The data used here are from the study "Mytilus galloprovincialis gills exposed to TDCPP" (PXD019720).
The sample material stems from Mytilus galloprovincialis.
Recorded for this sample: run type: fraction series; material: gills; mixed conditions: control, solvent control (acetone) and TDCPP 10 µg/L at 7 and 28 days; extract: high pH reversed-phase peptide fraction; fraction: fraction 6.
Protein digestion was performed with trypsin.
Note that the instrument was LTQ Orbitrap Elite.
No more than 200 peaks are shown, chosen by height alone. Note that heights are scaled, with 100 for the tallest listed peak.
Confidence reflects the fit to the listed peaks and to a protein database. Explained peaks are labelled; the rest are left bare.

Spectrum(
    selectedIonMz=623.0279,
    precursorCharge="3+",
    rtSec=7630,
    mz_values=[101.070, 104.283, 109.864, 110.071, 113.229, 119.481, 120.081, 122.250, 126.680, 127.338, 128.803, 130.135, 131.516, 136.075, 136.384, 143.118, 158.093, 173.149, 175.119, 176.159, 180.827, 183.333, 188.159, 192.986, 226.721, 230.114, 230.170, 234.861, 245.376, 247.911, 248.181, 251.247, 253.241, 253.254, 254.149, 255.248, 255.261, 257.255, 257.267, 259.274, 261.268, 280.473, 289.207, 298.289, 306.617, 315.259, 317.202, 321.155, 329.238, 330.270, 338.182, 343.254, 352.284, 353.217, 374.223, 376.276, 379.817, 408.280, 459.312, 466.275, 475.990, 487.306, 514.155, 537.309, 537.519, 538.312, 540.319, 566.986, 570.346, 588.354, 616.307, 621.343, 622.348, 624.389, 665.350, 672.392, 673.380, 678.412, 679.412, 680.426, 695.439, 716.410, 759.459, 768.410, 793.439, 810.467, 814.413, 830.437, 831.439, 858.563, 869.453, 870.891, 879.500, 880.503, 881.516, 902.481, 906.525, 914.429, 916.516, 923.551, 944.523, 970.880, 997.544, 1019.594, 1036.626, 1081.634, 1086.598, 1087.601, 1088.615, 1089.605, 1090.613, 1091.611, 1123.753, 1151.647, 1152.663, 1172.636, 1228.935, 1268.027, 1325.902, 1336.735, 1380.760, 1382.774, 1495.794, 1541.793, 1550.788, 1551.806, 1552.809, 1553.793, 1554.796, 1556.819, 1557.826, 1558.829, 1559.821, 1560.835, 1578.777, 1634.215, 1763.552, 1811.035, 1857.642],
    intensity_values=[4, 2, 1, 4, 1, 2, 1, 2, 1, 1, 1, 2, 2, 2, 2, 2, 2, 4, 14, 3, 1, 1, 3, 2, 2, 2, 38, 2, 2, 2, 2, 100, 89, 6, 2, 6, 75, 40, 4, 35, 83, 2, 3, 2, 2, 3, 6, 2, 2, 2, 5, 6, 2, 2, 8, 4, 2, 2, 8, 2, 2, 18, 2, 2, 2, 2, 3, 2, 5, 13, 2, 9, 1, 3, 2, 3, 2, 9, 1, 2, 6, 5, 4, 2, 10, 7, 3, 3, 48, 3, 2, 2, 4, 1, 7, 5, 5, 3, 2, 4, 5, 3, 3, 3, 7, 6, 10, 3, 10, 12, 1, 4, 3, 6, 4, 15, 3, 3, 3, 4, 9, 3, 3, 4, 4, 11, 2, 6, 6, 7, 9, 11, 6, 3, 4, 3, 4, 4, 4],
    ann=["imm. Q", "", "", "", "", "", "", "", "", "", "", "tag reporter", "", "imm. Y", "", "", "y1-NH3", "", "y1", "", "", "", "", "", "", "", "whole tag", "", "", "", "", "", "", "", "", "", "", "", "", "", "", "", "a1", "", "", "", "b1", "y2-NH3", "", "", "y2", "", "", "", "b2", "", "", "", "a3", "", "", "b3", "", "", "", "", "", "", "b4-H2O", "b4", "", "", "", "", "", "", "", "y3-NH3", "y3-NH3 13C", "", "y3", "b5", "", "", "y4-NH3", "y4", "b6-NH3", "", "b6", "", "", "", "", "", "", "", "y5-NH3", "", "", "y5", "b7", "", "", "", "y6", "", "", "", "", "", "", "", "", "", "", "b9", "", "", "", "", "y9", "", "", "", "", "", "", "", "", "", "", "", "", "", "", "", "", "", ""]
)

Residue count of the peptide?
Residue count: 12.

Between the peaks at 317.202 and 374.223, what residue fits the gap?
The separation is 57.021, consistent with glycine (G) at residue mass 57.021.

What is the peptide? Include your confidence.
(+229.16)-SGLTQDLIDK(+229.16)YR (99%)

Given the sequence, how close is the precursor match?
The mass error is +0.1 ppm, as the calculated m/z is 623.0278.

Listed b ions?
b1, b2, b3, b4, b5, b6, b7 and b9.